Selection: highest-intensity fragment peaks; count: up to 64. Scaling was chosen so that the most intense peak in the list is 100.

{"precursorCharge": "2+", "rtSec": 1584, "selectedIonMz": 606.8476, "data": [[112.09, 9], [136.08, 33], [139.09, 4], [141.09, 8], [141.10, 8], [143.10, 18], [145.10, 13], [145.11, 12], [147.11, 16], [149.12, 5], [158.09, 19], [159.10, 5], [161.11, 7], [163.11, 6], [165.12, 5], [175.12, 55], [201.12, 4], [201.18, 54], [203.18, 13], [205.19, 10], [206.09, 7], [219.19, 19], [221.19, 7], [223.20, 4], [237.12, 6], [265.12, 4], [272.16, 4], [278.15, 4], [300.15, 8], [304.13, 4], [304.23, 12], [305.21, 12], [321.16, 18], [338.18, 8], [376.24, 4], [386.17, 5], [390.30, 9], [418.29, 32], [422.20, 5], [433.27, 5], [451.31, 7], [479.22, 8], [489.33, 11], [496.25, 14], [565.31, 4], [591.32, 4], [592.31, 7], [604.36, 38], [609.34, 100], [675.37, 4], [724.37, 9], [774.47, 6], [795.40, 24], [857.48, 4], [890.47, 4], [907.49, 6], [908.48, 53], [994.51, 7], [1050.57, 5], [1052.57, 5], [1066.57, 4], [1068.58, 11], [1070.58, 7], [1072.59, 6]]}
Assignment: [iTRAQ8plex]-LADIGTYR 0.99
Modifications: an iTRAQ 8-plex tag on the N-terminus
Elemental formula: C47[13C]7H89N14[15N]O16
Calculated monoisotopic mass: 1211.6817 Da
Mass error: -0.9 ppm
Bond coverage: 7 of 7
Protein match: Small ribosomal subunit protein uS13 (rpsM, B0JY40)
Organism: Microcystis aeruginosa
Neutral mass: 1211.681 Da
Order taken from the database: none
Marked peaks:
y5 609.34
y1 175.12
b3 604.36
Y immonium 136.08
b1 418.29
y7 795.40
y1-NH3 158.09
y2-NH3 321.16
y4 496.25
b2 489.33
y6 724.37
R-NH3 immonium 112.09
a1 390.30
y2 338.18
ADI internal 300.15
y4-NH3 479.22
y5-NH3 592.31
TY-CO internal 237.12
b5 774.47
y3-NH3 422.20
IGT internal 272.16
y5-H2O 591.32
TY internal 265.12

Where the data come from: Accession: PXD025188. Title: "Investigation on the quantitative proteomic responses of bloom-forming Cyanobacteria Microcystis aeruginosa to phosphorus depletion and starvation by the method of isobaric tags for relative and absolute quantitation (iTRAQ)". The sample originates from Microcystis aeruginosa. Sample conditions: strain: FACHB-905; material: cells; medium: BG-11 with varied phosphorus; time: 7 days; mixed conditions: phosphorus 5.4 mg/L (2 replicates), 0.054 mg/L (3 replicates), 0 mg/L (3 replicates); fraction: SCX fraction 6. Protease: trypsin. Fragment spectra were generated by HCD and measured on Q Exactive HF.